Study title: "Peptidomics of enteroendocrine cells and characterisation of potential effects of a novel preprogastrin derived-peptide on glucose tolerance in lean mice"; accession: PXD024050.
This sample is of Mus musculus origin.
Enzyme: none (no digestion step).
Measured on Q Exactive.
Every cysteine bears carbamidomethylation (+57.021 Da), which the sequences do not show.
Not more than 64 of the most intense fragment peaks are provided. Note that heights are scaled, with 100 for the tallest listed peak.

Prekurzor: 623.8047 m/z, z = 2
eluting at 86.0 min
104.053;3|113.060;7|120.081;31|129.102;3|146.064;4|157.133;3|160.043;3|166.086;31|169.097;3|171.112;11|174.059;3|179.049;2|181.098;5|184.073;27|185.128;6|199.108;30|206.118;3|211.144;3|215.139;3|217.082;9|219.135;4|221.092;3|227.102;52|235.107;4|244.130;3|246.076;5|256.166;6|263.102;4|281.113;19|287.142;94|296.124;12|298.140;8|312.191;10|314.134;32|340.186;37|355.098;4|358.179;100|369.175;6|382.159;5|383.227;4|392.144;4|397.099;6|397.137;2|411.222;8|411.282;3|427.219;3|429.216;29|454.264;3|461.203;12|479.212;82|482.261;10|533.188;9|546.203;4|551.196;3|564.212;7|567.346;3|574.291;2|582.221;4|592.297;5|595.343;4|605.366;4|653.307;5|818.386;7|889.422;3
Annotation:
| m/z | ion |
|---|---|
| 166.086 | y1 +F |
| 281.113 | y2 +D |
| 382.159 | y3 +T |
| 479.212 | y4 +P |
| 592.297 | y5 +I |
| 818.386 | y7 +PE |
| 889.422 | y8 +A |
| 174.059 | b1 +(+42.01)-M |
| 287.142 | b2 +I |
| 358.179 | b3 +A |
| 429.216 | b4 +A |
| 263.102 | y2-H2O |
| 461.203 | y4-H2O |
| 574.291 | y5-H2O |
| 146.064 | a1 |
| 157.133 | internal IA-CO |
| 169.097 | internal AP |
| 171.112 | internal PT-CO |
| 181.098 | internal PT-H2O |
| 185.128 | internal IA |
| 199.108 | internal PT |
| 211.144 | internal IP |
| 217.082 | internal TD |
| 227.102 | internal PE |
| 256.166 | internal IAA |
| 296.124 | internal PTD-H2O |
| 298.140 | internal APE |
| 312.191 | internal IPT |
| 314.134 | internal PTD |
| 340.186 | internal PEI |
| 369.175 | internal AAPE |
| 411.222 | internal APEI |
| 427.219 | internal IPTD |
| 104.053 | Imm-M |
| 120.081 | Imm-F |
Top hit: (+42.01)-MIAAPEIPTDF, firm
Chemical formula: C57H87N11O18S | Monoisotopic mass: 1245.5951 Da | Share of listed intensity explained: 82% | Bond coverage: 9 of 10 | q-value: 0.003 | Observed mass: 1245.595 Da